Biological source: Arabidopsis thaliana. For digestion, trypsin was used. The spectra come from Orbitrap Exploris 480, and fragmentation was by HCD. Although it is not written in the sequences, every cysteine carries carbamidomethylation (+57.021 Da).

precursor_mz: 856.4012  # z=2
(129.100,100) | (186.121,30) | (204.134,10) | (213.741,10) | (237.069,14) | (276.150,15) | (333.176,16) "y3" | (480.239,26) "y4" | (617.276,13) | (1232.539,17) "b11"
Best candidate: KLESSSHYNADFGKE 0.60; or none of these 0.40
Precursor neutral mass: 1710.788 Da